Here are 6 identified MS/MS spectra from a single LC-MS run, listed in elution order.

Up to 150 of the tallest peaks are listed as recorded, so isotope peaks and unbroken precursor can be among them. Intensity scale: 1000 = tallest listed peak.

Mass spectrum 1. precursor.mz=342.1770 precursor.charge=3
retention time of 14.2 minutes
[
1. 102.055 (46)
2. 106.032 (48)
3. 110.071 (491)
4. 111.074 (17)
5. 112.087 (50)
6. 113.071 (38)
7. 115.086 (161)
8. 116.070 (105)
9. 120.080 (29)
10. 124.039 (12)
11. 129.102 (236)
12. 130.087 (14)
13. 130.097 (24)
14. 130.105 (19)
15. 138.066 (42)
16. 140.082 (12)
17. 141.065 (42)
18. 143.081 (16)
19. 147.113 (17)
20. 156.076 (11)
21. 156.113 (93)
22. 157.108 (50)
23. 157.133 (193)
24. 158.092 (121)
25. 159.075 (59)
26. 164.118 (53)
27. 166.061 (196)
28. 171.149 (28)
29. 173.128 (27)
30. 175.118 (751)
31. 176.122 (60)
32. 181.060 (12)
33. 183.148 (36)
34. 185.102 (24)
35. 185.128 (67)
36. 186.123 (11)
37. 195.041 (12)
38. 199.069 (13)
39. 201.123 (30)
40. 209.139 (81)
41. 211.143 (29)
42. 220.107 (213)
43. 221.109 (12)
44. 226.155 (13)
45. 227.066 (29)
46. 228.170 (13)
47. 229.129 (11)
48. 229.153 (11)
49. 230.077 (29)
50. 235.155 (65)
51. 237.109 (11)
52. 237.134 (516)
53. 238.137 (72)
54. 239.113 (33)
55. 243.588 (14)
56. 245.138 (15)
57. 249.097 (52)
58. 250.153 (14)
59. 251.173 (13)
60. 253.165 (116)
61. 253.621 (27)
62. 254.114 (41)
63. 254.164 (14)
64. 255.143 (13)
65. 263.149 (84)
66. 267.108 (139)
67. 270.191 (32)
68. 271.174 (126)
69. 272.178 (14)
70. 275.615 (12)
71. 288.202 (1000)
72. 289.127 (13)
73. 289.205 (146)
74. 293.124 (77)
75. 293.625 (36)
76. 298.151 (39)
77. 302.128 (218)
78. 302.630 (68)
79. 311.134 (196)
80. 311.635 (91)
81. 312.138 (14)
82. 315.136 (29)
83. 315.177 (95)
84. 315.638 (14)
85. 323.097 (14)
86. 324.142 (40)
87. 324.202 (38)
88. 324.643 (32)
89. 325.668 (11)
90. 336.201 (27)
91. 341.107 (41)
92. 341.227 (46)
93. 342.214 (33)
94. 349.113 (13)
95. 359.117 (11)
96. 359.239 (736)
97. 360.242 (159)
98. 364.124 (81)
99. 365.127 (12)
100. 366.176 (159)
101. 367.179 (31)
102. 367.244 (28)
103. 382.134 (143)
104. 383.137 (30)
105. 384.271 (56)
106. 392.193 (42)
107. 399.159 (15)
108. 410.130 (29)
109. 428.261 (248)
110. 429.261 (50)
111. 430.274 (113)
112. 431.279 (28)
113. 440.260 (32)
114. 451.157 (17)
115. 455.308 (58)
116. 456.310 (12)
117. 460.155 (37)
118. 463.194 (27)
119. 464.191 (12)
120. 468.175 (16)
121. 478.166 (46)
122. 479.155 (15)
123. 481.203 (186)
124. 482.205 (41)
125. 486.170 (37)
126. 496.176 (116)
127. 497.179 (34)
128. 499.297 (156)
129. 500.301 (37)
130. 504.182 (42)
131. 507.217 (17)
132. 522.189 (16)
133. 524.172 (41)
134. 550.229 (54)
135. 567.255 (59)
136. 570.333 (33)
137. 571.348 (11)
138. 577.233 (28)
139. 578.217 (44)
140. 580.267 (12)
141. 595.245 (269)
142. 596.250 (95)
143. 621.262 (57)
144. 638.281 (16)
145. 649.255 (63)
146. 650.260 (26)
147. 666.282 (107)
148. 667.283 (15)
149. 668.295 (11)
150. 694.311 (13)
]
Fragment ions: 175.118 [y1 +R], 288.202 [y2 +I], 359.239 [y3 +A], 430.274 [y4 +A], 237.134 [b2 +VH], 366.176 [b3 +E], 481.203 [b4 +D], 595.245 [b5 +N], 666.282 [b6 +A], 157.108 [y1-H2O], 158.092 [y1-NH3], 270.191 [y2-H2O], 271.174 [y2-NH3], 341.227 [y3-H2O], 463.194 [b4-H2O], 577.233 [b5-H2O], 578.217 [b5-NH3], 649.255 [b6-NH3], 209.139 [a2], 115.086 [internal-AA-CO], 143.081 [internal-AA], 157.133 [internal-AI-CO], 185.128 [internal-AI], 230.077 [internal-DN], 239.113 [internal-HE-CO], 249.097 [internal-HE-H2O], 267.108 [internal-HE], 341.107 [internal-EDN-H2O], 359.117 [internal-EDN], 364.124 [internal-HED-H2O], 382.134 [internal-HED], 496.176 [internal-HEDN], 102.055 [Imm-E], 110.071 [Imm-H], 112.087 [Imm-R-NH3], 111.074 [Imm-H M+1], 176.122 [y1 M+1], 238.137 [b2 M+1], 272.178 [y2-NH3 M+1], 289.205 [y2 M+1], 360.242 [y3 M+1], 365.127 [internal-HED-H2O M+1], 367.179 [b3 M+1], 383.137 [internal-HED M+1], 431.279 [y4 M+1], 482.205 [b4 M+1], 497.179 [internal-HEDN M+1], 596.250 [b5 M+1], 650.260 [b6-NH3 M+1], 667.283 [b6 M+1]
Peptide: VHEDNAAIR
ID confidence: high
Molecular formula: C42H69N15O15; Precursor error: -0.6 ppm; Intensity explained: 61%; Bond coverage: 7 of 8; Specificity: one end was not made by the enzyme

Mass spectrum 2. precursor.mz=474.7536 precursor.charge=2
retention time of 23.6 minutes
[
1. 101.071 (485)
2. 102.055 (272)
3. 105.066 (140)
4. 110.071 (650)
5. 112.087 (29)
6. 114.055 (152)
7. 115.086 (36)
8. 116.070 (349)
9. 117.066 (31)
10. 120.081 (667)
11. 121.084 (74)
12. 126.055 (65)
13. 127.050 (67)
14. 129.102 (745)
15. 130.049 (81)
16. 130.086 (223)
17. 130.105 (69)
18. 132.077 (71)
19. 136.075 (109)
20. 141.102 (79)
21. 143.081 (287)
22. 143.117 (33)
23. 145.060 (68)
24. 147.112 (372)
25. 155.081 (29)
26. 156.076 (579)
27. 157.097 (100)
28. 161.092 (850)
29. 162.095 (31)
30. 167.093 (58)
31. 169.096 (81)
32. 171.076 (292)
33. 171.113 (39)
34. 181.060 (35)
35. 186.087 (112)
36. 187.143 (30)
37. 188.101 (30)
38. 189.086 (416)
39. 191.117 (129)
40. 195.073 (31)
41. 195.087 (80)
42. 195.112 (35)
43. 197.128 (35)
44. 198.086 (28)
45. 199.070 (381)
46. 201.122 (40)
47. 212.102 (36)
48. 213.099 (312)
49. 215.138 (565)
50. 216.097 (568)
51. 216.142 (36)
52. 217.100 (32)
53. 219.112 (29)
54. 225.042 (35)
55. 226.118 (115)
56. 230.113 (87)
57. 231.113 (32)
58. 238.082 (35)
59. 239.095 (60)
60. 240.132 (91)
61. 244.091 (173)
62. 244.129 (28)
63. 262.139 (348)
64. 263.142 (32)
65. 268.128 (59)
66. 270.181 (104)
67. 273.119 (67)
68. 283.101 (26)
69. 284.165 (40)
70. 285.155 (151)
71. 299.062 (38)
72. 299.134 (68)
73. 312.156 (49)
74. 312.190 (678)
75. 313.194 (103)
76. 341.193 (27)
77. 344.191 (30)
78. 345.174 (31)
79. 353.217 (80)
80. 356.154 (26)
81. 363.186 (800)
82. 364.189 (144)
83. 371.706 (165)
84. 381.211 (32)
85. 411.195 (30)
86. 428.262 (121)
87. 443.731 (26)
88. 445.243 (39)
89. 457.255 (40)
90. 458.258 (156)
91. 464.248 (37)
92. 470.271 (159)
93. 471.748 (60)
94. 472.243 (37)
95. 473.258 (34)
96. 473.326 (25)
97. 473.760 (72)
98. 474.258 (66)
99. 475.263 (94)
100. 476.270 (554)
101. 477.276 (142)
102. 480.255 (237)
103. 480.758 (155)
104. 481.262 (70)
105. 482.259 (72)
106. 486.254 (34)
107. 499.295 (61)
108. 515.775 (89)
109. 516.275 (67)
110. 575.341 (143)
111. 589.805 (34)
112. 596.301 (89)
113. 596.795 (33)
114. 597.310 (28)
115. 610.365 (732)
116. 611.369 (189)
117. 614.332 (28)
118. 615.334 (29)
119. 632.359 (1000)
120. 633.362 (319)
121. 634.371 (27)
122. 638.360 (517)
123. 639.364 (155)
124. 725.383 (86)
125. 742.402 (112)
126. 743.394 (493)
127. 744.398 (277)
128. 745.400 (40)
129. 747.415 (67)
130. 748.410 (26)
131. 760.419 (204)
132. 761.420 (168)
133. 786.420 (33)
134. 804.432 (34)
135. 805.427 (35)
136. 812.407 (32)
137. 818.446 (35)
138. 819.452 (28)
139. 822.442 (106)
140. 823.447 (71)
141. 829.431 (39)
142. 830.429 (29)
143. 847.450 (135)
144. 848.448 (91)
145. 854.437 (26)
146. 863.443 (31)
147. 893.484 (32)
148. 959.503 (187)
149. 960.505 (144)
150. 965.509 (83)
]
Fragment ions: 147.112 [y1 +K], 262.139 [y2 +D], 363.186 [y3 +T], 575.341 [y5 +VL], 632.359 [y6 +G], 760.419 [y7 +Q], 847.450 [y8 +S], 189.086 [b2 +TS], 129.102 [y1-H2O], 130.086 [y1-NH3], 244.129 [y2-H2O], 345.174 [y3-H2O], 458.258 [y4-H2O], 615.334 [y6-NH3], 742.402 [y7-H2O], 743.394 [y7-NH3], 371.706 [y7-H2O^2+], 829.431 [y8-H2O], 171.076 [b2-H2O], 299.134 [b3-H2O], 356.154 [b4-H2O], 161.092 [a2], 270.181 [internal-GVL], 273.119 [internal-SQG], 285.155 [internal-QGV], 101.071 [Imm-Q], 130.105 [y1-H2O M+1], 162.095 [a2 M+1], 263.142 [y2 M+1], 364.189 [y3 M+1], 633.362 [y6 M+1], 634.371 [y6 M+2], 744.398 [y7-NH3 M+1], 745.400 [y7-NH3 M+2], 761.420 [y7 M+1], 830.429 [y8-H2O M+1], 848.448 [y8 M+1]
Peptide: TSQGVLTDK
ID confidence: high
Molecular formula: C39H69N11O16; Precursor error: +0.3 ppm; Intensity explained: 39%; Bond coverage: 7 of 8; Specificity: one end was not made by the enzyme

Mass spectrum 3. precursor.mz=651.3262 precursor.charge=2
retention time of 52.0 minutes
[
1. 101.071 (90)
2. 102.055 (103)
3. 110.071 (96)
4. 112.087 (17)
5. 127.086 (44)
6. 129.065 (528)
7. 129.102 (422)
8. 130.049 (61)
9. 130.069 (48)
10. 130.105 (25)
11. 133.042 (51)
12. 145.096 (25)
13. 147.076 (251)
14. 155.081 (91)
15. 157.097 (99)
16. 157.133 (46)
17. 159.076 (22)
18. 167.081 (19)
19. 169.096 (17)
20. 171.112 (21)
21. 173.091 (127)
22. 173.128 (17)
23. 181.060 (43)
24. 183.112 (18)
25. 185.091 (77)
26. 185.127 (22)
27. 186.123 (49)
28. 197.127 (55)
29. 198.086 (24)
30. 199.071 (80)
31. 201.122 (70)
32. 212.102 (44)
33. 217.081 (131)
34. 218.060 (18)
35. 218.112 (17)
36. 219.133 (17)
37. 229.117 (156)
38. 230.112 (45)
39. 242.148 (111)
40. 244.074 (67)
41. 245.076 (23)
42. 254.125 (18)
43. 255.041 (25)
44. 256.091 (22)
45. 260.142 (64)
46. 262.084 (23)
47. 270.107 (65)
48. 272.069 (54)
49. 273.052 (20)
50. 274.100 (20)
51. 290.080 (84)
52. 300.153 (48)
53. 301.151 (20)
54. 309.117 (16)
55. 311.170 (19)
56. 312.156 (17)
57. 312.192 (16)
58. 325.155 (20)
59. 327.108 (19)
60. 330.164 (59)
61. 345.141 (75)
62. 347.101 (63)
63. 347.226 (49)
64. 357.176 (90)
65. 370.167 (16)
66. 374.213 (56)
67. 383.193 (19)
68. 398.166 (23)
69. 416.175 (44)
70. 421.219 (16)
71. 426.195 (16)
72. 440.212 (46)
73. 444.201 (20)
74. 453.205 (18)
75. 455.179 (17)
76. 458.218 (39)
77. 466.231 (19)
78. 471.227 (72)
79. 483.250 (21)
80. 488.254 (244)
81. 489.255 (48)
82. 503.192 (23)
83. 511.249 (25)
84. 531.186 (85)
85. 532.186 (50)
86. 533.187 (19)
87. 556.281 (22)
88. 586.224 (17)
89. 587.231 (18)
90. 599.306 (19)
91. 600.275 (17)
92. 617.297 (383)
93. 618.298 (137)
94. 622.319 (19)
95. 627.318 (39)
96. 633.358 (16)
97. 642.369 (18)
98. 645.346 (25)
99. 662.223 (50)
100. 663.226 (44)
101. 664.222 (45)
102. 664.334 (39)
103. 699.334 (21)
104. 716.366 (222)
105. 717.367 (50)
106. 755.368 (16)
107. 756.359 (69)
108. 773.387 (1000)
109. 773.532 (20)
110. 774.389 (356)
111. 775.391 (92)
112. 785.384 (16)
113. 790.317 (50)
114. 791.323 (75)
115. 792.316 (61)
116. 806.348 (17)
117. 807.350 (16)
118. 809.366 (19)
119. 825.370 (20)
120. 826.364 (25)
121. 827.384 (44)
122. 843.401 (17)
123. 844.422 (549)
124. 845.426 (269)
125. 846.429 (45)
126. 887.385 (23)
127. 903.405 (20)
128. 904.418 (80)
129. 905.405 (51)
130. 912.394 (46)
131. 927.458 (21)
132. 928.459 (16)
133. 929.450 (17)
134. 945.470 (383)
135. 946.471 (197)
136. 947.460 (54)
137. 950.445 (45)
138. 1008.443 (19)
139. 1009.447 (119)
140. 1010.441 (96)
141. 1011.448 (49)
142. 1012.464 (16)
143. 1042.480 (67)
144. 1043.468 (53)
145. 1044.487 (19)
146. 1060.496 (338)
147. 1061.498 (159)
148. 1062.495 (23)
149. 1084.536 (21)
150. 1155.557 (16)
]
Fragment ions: 147.076 [y1 +Q], 218.112 [y2 +A], 374.213 [y3 +R], 488.254 [y4 +N], 617.297 [y5 +E], 716.366 [y6 +V], 773.387 [y7 +G], 844.422 [y8 +A], 945.470 [y9 +T], 1060.496 [y10 +D], 129.065 [b2 +GA], 242.148 [b3 +L], 357.176 [b4 +D], 458.218 [b5 +T], 1084.536 [b11], 130.049 [y1-NH3], 471.227 [y4-NH3], 600.275 [y5-NH3], 699.334 [y6-NH3], 756.359 [y7-NH3], 927.458 [y9-H2O], 1042.480 [y10-H2O], 1043.468 [y10-NH3], 440.212 [b5-H2O], 511.249 [b6-H2O], 101.071 [a2], 129.102 [internal-GV-CO], 145.096 [internal-TA-CO], 155.081 [internal-TA-H2O], 157.097 [internal-GV], 157.133 [internal-AL-CO], 173.091 [internal-TA], 185.127 [internal-AL], 199.071 [internal-DT-H2O], 201.122 [internal-LD-CO], 212.102 [internal-TAG-H2O], 217.081 [internal-DT], 229.117 [internal-LD], 230.112 [internal-TAG], 300.153 [internal-ALD], 312.156 [internal-LDT-H2O], 330.164 [internal-LDT], 345.141 [internal-DTAG], 102.055 [Imm-E], 112.087 [Imm-R-NH3], 130.069 [b2 M+1], 130.105 [internal-GV-CO M+1], 489.255 [y4 M+1], 618.298 [y5 M+1], 717.367 [y6 M+1], 774.389 [y7 M+1], 775.391 [y7 M+2], 845.426 [y8 M+1], 846.429 [y8 M+2], 928.459 [y9-H2O M+1], 946.471 [y9 M+1], 1061.498 [y10 M+1], 1062.495 [y10 M+2]
Peptide: GALDTAGVENRAQ
ID confidence: high
Molecular formula: C52H88N18O21; Precursor error: +0.5 ppm; Intensity explained: 72%; Bond coverage: 11 of 12; Specificity: one end was not made by the enzyme

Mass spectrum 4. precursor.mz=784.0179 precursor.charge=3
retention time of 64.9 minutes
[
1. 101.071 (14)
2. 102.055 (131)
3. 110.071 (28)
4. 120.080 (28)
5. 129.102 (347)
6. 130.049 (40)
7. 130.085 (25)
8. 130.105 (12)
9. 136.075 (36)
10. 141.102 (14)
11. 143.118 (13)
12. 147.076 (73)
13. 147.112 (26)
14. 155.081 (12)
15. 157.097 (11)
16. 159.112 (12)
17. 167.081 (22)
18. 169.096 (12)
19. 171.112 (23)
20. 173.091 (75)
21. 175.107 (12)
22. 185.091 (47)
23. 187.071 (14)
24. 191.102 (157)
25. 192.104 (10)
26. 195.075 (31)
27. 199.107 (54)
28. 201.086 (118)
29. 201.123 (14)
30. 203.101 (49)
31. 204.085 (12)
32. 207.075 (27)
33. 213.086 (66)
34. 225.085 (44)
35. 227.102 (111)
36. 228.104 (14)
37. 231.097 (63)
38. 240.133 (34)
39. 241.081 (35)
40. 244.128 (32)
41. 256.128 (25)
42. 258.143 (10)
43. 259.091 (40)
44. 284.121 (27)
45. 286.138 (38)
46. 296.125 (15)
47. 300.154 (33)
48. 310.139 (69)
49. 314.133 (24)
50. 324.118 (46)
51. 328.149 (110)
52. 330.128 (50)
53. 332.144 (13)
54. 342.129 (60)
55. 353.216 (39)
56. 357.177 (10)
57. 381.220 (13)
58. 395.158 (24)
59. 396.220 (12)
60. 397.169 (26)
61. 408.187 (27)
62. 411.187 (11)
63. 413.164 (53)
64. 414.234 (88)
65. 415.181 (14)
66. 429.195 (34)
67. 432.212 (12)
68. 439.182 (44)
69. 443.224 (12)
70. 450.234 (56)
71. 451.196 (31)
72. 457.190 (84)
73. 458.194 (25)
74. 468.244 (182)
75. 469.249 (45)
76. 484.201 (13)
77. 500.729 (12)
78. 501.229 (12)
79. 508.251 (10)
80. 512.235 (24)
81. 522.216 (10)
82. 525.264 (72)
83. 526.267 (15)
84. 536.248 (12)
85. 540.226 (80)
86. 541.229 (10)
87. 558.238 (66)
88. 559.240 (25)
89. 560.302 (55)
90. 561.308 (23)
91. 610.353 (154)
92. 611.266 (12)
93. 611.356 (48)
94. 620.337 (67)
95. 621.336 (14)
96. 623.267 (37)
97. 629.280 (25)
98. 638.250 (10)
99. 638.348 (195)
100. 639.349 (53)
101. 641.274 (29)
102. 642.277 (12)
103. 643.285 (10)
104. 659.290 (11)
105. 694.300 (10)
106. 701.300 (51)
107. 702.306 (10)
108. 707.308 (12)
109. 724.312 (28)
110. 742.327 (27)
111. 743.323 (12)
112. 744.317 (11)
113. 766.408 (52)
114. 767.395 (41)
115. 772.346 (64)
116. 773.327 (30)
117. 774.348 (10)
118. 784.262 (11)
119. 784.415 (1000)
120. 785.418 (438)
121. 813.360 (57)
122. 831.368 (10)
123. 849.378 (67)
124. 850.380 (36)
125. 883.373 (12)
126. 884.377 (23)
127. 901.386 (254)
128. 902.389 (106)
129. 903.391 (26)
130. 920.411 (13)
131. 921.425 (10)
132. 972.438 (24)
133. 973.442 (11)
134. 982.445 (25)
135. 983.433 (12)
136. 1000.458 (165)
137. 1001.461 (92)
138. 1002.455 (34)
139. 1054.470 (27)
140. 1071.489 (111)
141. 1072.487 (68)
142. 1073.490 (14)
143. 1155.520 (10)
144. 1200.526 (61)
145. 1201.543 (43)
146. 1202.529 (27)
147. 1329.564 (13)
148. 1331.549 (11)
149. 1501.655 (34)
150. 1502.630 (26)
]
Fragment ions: 191.102 [y2 +TA], 849.378 [y8], 920.411 [y9 +A], 443.224 [b4], 701.300 [b6 +EE], 772.346 [b7 +A], 901.386 [b8 +E], 451.196 [b8^2+], 1000.458 [b9 +V], 500.729 [b9^2+], 1071.489 [b10 +A], 536.248 [b10^2+], 1200.526 [b11 +E], 1329.564 [b12 +E], 1501.655 [b14 +TA], 173.091 [y2-H2O], 831.368 [y8-H2O], 240.133 [b2-NH3], 120.080 [b2-H2O^2+], 883.373 [b8-H2O], 982.445 [b9-H2O], 983.433 [b9-NH3], 1054.470 [b10-NH3], 707.308 [b13-NH3^2+], 742.327 [b14-H2O^2+], 300.154 [internal-AEV], 310.139 [internal-PET-H2O], 314.133 [internal-TET-H2O], 328.149 [internal-PET], 330.128 [internal-EEA], 332.144 [internal-TET], 429.195 [internal-EAEV], 457.190 [internal-PETE], 558.238 [internal-PETET], 101.071 [Imm-Q], 102.055 [Imm-E], 192.104 [y2 M+1], 458.194 [internal-PETE M+1], 501.229 [b9^2+ M+1], 559.240 [internal-PETET M+1], 702.306 [b6 M+1], 850.380 [y8 M+1], 902.389 [b8 M+1], 903.391 [b8 M+2], 1001.461 [b9 M+1], 1072.487 [b10 M+1], 1073.490 [b10 M+2]
Peptide: KQGEEEAEVAEETAPETETTTA
ID confidence: high
Molecular formula: C95H152N24O45; Precursor error: -1.0 ppm; Intensity explained: 31%; Bond coverage: 11 of 21; Specificity: one end was not made by the enzyme

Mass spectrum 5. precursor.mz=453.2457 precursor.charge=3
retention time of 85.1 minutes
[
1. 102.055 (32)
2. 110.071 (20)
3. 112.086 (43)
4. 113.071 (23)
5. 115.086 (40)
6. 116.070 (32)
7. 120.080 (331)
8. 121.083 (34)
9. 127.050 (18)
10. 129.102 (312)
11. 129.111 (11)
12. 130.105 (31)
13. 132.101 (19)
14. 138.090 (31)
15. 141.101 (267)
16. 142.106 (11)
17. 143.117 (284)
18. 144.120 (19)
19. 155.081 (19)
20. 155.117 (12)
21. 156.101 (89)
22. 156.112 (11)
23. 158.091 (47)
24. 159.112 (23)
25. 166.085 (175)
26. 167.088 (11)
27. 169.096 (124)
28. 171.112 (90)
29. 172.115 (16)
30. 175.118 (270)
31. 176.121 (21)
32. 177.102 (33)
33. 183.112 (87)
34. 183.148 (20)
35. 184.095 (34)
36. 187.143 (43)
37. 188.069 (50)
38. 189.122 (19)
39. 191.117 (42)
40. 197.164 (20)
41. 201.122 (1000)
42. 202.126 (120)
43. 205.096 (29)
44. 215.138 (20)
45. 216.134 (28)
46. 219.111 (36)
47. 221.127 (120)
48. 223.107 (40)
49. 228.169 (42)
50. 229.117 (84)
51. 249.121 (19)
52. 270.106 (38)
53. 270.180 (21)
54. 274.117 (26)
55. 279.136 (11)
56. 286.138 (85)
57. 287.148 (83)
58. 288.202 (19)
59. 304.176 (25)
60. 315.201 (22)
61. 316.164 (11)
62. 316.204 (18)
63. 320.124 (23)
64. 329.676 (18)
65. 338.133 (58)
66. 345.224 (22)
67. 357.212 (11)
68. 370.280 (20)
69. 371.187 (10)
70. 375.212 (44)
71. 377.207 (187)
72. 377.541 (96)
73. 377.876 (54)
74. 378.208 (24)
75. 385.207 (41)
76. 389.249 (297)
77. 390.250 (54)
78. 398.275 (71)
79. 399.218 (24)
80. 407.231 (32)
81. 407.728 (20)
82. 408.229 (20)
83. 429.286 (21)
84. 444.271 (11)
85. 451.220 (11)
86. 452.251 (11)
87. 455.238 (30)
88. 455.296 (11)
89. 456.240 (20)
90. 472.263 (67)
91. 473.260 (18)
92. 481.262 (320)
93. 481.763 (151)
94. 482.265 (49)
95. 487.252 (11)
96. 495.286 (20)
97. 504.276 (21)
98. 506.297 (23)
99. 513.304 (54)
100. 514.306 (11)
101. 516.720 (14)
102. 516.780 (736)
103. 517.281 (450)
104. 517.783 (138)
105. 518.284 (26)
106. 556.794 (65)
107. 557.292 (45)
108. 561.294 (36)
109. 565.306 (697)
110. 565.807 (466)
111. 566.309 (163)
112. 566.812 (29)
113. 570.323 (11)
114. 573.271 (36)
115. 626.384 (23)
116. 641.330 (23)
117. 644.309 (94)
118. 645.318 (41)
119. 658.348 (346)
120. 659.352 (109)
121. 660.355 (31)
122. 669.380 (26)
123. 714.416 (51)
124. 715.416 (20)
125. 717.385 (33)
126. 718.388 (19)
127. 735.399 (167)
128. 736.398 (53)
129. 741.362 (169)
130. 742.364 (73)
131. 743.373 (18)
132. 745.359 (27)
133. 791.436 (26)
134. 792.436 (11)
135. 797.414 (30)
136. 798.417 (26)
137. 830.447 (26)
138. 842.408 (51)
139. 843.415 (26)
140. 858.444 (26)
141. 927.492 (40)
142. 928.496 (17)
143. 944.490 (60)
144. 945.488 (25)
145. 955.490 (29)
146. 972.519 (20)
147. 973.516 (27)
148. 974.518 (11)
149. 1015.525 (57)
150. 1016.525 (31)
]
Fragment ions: 175.118 [y1 +R], 288.202 [y2 +L], 389.249 [y3 +T], 504.276 [y4 +D], 561.294 [y5 +G], 658.348 [y6 +P], 329.676 [y6^2+], 481.262 [y8^2+ +FR], 516.780 [y9^2+ +A], 565.306 [y10^2+ +P], 377.207 [y10^3+], 229.117 [b2 +DL], 399.218 [b7^2+], 158.091 [y1-NH3], 487.252 [y4-NH3], 944.490 [y8-NH3], 1015.525 [y9-NH3], 556.794 [y10-NH3^2+], 201.122 [a2], 141.101 [internal-PA-CO], 155.081 [internal-PG], 169.096 [internal-PA], 187.143 [internal-TL-CO], 191.117 [internal-AF-CO], 215.138 [internal-TL], 219.111 [internal-AF], 270.106 [internal-PGD], 304.176 [internal-FR], 316.164 [internal-PAF], 375.212 [internal-AFR], 472.263 [internal-PAFR], 112.086 [Imm-R-NH3], 120.080 [Imm-F], 129.111 [Imm-R], 121.083 [Imm-F M+1], 142.106 [internal-PA-CO M+1], 176.121 [y1 M+1], 202.126 [a2 M+1], 377.541 [y10^3+ M+1], 377.876 [y10^3+ M+2], 378.208 [y10^3+ M+3], 390.250 [y3 M+1], 481.763 [y8^2+ M+1], 482.265 [y8^2+ M+2], 517.281 [y9^2+ M+1], 517.783 [y9^2+ M+2], 518.284 [y9^2+ M+3], 557.292 [y10-NH3^2+ M+1], 565.807 [y10^2+ M+1], 566.309 [y10^2+ M+2], 566.812 [y10^2+ M+3], 659.352 [y6 M+1], 660.355 [y6 M+2], 945.488 [y8-NH3 M+1], 1016.525 [y9-NH3 M+1]
Peptide: DLPAFRPGDTLR
ID confidence: high
Molecular formula: C60H96N18O18; Precursor error: +0.2 ppm; Intensity explained: 66%; Bond coverage: 9 of 11; Specificity: one end was not made by the enzyme

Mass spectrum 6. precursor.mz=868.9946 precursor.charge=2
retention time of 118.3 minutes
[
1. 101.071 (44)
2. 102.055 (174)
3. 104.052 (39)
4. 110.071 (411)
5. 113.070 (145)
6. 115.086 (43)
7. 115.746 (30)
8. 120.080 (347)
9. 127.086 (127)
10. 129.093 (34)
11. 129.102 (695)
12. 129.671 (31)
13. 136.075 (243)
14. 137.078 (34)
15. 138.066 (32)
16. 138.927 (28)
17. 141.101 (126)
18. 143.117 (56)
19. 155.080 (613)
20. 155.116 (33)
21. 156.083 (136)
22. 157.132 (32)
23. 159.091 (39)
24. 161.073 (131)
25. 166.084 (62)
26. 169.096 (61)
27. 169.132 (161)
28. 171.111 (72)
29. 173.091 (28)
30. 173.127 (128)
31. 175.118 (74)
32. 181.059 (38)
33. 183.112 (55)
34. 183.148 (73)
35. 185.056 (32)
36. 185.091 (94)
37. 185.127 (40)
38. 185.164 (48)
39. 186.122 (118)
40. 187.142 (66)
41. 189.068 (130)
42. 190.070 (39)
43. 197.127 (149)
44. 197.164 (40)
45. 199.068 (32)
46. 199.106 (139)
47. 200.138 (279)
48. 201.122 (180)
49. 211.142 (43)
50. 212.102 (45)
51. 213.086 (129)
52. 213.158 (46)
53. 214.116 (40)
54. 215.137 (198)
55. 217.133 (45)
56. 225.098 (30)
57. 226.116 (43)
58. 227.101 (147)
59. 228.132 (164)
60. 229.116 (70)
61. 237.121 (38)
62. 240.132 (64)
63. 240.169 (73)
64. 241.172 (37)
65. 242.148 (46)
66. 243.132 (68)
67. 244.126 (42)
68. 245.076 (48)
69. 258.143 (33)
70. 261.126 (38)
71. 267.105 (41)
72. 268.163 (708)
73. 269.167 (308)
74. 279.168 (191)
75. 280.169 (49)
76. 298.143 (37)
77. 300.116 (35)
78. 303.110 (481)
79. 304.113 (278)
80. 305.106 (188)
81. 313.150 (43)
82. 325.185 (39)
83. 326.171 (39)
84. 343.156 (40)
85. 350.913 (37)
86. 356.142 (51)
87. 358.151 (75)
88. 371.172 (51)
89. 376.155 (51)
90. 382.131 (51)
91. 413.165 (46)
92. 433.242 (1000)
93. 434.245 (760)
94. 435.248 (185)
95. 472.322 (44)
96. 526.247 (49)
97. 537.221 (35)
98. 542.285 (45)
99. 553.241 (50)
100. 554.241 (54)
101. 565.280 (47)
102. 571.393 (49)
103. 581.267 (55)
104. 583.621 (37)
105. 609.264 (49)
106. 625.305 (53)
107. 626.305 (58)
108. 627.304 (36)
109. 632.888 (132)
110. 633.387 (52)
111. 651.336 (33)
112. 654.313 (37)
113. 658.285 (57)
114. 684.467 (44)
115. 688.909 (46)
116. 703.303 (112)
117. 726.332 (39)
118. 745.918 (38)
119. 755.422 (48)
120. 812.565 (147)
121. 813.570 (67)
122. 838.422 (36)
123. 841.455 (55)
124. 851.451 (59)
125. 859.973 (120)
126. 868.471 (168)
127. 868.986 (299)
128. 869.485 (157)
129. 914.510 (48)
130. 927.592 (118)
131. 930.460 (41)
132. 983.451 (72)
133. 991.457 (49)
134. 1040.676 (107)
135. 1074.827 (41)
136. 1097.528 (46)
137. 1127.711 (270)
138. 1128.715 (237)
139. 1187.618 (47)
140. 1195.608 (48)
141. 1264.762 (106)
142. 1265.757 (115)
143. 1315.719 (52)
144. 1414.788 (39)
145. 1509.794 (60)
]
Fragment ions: 175.118 [y1 +R], 472.322 [y4 +AIL], 571.393 [y5 +V], 684.467 [y6 +I], 812.565 [y7 +K], 927.592 [y8 +D], 1040.676 [y9 +L], 1127.711 [y10 +S], 1264.762 [y11 +H], 632.888 [y11^2+], 228.132 [b2 +NI], 343.156 [b3 +D], 609.264 [b5 +EH], 745.918 [y13-H2O^2+], 200.138 [a2], 581.267 [a5], 859.973 [p-NH3^2+], 102.055 [Imm-E], 110.071 [Imm-H], 633.387 [y11^2+ M+1], 813.570 [y7 M+1], 1128.715 [y10 M+1], 1265.757 [y11 M+1]
Peptide: NIDEHSLDKIVAILR selected as M+1
ID confidence: high
Molecular formula: C76H130N22O24; Intensity explained: 18%; Bond coverage: 11 of 14

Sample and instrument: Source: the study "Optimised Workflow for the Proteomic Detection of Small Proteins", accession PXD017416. Material from Bacillus subtilis subsp. subtilis str. 168 was analysed. Sample conditions: strain: 168 trp+; material: cells (intracellular proteins); extract: Lys-C digest; method: Q Exactive, HCD. Fragmentation type: HCD.